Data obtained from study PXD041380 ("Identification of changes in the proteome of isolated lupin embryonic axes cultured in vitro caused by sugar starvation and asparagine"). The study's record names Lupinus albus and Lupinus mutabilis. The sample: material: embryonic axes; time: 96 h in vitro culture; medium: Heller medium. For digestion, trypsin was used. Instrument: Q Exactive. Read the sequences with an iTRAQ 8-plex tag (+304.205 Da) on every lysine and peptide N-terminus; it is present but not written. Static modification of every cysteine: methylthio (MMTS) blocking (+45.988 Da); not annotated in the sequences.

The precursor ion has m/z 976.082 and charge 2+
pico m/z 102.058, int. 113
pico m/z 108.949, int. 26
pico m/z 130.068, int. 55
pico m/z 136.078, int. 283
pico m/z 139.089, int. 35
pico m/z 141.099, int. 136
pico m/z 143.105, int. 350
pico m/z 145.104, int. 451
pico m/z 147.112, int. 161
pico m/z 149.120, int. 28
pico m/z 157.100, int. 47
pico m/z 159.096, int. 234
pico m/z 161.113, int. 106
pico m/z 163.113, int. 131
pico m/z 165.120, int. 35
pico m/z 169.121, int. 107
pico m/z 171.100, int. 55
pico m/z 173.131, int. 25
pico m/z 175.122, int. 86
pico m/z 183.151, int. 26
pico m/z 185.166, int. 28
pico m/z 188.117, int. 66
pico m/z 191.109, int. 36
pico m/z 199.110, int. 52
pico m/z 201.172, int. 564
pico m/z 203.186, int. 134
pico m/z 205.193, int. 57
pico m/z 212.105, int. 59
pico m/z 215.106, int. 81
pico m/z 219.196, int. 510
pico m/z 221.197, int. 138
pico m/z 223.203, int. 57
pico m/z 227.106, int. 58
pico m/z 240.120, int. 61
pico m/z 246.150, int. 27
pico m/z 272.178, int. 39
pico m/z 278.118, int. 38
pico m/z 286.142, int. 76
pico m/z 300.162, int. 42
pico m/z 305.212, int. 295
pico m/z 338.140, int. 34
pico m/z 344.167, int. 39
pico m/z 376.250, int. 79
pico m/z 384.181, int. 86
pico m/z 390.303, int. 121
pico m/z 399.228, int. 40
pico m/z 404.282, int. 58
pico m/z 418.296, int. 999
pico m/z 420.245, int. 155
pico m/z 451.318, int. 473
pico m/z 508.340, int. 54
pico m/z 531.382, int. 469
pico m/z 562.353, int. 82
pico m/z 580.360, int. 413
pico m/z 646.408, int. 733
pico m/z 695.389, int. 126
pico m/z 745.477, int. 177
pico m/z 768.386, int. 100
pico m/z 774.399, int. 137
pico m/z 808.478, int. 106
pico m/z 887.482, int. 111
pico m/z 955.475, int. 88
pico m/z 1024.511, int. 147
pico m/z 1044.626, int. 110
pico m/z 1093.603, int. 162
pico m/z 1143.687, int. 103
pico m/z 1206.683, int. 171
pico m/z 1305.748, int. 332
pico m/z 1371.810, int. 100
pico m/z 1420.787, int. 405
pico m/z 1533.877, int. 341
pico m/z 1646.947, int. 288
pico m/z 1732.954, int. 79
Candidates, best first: {"IIN[Deamidated]VIGEVIDEK": 0.99}
Bond coverage: 10 of 11 | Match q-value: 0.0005 | Measured neutral mass: 1950.149 Da
Ion assignments:
418.296,b1
646.408,b3
451.318,y1
531.382,b2
580.360,y2
1420.787,y10
1533.877,y11
1305.748,y9
305.212,tag ion
745.477,b4
1206.683,y8
1093.603,y7
695.389,y3
390.303,a1
1044.626,b7
808.478,y4
1143.687,b8
1371.810,b10
562.353,y2-H2O
286.142,int. GEV